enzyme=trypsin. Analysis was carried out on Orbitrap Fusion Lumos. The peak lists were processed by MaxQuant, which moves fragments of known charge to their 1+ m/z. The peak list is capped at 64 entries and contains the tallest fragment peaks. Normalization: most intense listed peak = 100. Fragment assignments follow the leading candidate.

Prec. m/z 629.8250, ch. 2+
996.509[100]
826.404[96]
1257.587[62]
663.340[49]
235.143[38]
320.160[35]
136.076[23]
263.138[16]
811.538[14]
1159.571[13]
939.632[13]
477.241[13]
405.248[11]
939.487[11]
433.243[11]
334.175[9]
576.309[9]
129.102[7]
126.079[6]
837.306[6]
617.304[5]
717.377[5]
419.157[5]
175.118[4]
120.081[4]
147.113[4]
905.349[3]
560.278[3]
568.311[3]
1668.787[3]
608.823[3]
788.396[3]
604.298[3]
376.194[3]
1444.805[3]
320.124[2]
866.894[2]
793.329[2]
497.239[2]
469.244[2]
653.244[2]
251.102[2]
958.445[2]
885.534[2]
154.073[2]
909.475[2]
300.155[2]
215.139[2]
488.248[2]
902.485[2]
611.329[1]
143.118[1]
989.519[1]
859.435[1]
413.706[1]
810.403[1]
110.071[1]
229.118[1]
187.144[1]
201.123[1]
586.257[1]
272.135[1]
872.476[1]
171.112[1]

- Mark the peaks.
  y1 +R (175.12); y3 +NS (376.19); y4 +T (477.24); y5 +V (576.31); y6 +S (663.34); y7 +Y (826.40); y7^2 (413.71); y8 +L (939.49); y9 +G (996.51); y10 +Y (1159.57); b2 +VY (263.14); b3 +G (320.16); b4 +L (433.24); a2 (235.14); a4 (405.25); internal-GL-CO (143.12); internal-GL (171.11); internal-VT (201.12); internal-YS (251.10); internal-YGL (334.18); internal-YGLY (497.24); imm(Y) (136.08)

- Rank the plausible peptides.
  VYGLYSVTNSR
Confidence: 99%
Not ruled out: none

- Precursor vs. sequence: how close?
  Error +0.1 ppm vs. calculated m/z 629.8250.

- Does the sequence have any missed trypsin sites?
  It has none.

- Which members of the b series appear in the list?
  b2, b3 and b4.